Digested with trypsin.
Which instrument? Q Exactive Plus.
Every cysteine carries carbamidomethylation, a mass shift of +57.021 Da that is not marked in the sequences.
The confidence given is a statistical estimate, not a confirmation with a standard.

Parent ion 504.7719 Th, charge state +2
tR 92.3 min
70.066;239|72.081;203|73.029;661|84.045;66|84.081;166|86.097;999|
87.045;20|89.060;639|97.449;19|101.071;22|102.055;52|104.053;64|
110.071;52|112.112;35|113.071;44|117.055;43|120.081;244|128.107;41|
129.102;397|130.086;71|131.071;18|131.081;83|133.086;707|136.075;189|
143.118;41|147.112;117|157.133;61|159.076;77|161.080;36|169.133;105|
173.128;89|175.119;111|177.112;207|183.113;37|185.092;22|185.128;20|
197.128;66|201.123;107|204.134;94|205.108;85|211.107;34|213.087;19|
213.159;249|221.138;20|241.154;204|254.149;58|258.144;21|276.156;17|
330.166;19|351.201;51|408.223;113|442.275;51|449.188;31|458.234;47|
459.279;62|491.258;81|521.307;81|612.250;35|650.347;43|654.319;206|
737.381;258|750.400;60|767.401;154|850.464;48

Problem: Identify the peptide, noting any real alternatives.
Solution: ASLSEIGFGK, probability 99%

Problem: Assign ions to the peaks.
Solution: 147.11 = y1; 204.13 = y2; 351.20 = y3; 408.22 = y4; 521.31 = y5; 650.35 = y6; 737.38 = y7; 850.46 = y8; 159.08 = b2; 129.10 = y1-H2O; 130.09 = y1-NH3; 254.15 = b3-H2O; 131.08 = a2; 330.17 = int LSE; 84.05 = imm(E-H2O); 84.08 = imm(K-NH3); 86.10 = imm(L/I); 102.06 = imm(E); 120.08 = imm(F)